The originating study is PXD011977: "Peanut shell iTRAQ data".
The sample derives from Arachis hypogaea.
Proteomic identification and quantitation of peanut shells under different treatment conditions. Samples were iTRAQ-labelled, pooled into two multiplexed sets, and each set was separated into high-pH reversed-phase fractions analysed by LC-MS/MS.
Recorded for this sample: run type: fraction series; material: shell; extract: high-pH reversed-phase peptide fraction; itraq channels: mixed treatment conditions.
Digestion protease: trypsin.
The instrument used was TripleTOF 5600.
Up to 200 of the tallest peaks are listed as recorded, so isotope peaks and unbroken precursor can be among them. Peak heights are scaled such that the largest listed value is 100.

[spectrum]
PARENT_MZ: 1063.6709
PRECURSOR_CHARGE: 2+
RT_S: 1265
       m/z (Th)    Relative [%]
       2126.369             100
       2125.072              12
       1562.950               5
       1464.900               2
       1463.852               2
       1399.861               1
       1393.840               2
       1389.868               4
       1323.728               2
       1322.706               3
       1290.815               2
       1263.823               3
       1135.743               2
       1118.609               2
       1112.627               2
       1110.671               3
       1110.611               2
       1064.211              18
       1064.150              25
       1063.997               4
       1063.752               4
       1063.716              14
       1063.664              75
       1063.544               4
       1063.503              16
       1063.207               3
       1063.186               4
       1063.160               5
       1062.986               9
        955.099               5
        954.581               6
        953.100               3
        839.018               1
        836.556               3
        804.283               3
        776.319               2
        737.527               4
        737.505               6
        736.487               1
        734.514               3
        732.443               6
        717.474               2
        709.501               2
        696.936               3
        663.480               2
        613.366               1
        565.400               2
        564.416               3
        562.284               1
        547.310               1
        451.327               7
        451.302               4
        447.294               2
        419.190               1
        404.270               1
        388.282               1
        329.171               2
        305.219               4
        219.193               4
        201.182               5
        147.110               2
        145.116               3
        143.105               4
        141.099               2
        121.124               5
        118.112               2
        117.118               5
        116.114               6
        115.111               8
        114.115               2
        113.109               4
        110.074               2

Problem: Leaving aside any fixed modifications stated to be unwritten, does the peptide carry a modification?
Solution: Reportable modification: yes; an iTRAQ 8-plex tag on the N-terminus, an iTRAQ 8-plex tag on K1 and an iTRAQ 8-plex tag on K11.

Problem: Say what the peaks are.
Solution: y1 +K[iTRAQ8plex] 451.327, y3 +VI 663.480, y4 +A 734.514, y9 1290.815, y10 +V 1389.868, b1 +[iTRAQ8plex]-K[iTRAQ8plex] 737.505, b6 1263.823, b7^2 +E 696.936, b8^2 +A 732.443, b9 +V 1562.950, y4-NH3 717.474, p 2126.369, tag reporter 113.109, tag reporter 114.115, tag reporter 115.111, tag reporter 116.114, tag reporter 117.118, tag reporter 118.112

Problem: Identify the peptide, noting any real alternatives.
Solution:
1) [iTRAQ8plex]-K[iTRAQ8plex]VVSLQEAVIK[iTRAQ8plex], 0.99

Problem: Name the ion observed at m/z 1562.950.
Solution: m/z 1562.950 is labelled b9, which refers to the first 9 residues (KVVSLQEAV), charge 1+.

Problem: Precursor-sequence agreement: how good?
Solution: The theoretical m/z is 1063.6874, which gives an error of -15.5 ppm.